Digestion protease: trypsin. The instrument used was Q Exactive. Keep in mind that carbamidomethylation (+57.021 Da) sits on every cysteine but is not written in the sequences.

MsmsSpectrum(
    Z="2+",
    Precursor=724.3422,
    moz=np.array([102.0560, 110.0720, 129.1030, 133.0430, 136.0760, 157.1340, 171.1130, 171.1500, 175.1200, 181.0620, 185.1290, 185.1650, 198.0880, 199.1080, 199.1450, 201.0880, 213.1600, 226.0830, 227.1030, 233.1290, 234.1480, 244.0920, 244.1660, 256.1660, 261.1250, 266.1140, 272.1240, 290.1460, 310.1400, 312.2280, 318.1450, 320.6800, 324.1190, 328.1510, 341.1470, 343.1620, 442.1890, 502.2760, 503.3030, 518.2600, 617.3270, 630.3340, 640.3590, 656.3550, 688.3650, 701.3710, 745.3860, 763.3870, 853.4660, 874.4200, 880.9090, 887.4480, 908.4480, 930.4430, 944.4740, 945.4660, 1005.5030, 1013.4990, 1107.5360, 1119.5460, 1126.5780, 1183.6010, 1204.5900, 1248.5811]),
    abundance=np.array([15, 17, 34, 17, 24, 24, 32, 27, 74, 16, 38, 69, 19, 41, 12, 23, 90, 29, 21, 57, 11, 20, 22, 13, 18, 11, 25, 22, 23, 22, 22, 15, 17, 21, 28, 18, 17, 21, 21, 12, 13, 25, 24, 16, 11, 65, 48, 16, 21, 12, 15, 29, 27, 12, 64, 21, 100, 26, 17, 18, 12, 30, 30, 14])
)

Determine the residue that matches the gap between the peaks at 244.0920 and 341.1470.
The two peaks differ by 97.0550; this matches proline (P), residue mass 97.0528.

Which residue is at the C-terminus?
Arginine, symbol R.

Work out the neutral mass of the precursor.
First m/z − 1.00728, then × 2: 1446.670 Da.

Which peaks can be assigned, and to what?
175.1200 [y1+]; 502.2760 [y4+]; 630.3340 [y5+]; 701.3710 [y6+]; 887.4480 [y7+]; 944.4740 [y8+]; 1107.5360 [y9+]; 1204.5900 [y10+]; 244.0920 [b2+]; 341.1470 [b3+]; 226.0830 [b2-H2O+]; 324.1190 [b3-NH3+]; 318.1450 [int. PYG]; 136.0760 [immonium Y]

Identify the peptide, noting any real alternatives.
QDPYGWAQAQQR
Confidence: confident
Likely also present: TPENPYGAVVEDR (2+, m/z 723.85): 199.1080 [b2+]; 290.1460 [y2+]; 328.1510 [b3+]; 518.2600 [y4+]; 617.3270 [y5+]; 688.3650 [y6+]; 745.3860 [y7+]; 908.4480 [y8+]; 1005.5030 [y9+]; 1119.5460 [y10+]